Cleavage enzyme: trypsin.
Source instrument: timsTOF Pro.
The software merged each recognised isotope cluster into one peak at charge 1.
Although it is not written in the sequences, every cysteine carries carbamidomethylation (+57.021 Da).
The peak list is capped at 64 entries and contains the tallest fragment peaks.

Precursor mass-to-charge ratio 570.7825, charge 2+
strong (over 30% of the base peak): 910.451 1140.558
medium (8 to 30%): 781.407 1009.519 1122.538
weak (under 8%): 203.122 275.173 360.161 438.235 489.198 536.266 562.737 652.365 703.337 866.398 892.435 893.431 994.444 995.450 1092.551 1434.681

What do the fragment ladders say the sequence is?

Precursor (2+) at m/z 570.7825: neutral mass 1139.550 Da.

y-ion series, C-terminus onward, starting at 19.018 (water plus a proton):
y2 275.173: +256.155 = possibly K + Q
y3 438.235: +163.062 = Y
y? 652.365: +214.130 = possibly L/I + T
y? 781.407: +129.042 = E
y? 910.451: +129.044 = E
y? 1009.519: +99.068 = V
Difference between MH+ and the last y ion: 131.04 = M

b ions in order from the N-terminus, measured from a proton (1.007):
b? 360.161: +359.154 = a stretch that the mass alone does not identify
b? 489.198: +129.037 = E
b? 703.337: +214.139 = possibly L/I + T
b? 866.398: +163.061 = Y
b? 994.444: +128.046 = Q
Difference between MH+ less water and the last b ion: 128.10 = K

Partial sequence: MVEE[214.139 Da]YQK.

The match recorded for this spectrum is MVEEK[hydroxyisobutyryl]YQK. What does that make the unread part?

214.139 = K[hydroxyisobutyryl] (calculated 214.132)
The whole peptide comes to 1139.553 Da, against 1139.550 measured.

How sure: 90%
Peak identities:
203.12 → a2
275.17 → y2
360.16 → b3
438.24 → y3
489.20 → b4
652.37 → y4
703.34 → b5
781.41 → y5
866.40 → b6
892.44 → y6-H2O
893.43 → y6-NH3
910.45 → y6
994.44 → b7
1009.52 → y7
1140.56 → p